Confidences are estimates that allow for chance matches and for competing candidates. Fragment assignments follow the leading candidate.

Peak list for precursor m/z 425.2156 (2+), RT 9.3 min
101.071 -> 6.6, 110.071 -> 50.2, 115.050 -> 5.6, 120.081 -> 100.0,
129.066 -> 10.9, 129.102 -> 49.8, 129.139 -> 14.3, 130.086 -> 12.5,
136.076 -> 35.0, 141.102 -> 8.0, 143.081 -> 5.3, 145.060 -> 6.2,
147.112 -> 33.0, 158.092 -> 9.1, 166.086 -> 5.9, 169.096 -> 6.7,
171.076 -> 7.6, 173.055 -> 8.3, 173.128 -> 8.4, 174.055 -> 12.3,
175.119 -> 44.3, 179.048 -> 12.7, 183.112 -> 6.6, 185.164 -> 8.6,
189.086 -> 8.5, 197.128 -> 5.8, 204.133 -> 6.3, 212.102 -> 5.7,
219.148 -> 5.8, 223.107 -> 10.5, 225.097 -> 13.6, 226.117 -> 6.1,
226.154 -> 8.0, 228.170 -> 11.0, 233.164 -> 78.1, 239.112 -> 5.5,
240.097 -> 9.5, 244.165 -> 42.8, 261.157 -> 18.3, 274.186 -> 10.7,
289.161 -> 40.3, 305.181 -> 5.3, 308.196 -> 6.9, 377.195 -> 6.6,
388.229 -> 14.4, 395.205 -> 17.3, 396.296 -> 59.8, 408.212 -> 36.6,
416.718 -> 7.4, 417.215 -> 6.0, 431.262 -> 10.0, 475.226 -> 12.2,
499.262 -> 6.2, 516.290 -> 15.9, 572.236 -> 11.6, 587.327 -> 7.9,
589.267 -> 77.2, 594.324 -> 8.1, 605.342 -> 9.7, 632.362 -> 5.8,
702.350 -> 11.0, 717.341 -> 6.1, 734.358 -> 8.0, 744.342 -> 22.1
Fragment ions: y1 +R (175.119), y2 +N (289.161), y4 +AD (475.226), y5 +N (589.267), y6 +I (702.350), b2 +FI (261.157), y1-NH3 (158.092), y5-NH3 (572.236), a2 (233.164), Imm-F (120.081)
Potential peptides:
  FINADNR (strong)
Formula: C36H56N12O12 | Monoisotopic mass: 848.4141 Da | Bonds covered: 5 of 6 | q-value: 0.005 | Order taken from the database: A4-D5

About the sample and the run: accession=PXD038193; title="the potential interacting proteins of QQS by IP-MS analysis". Taxon: Arabidopsis thaliana. The sample: material: anthers; time: flower stage 12-15; genotype: QQS overexpression (35S:QQS-GFP); extract: anti-GFP immunoprecipitation. Cleaved with trypsin. Run on LTQ, fragmented with HCD.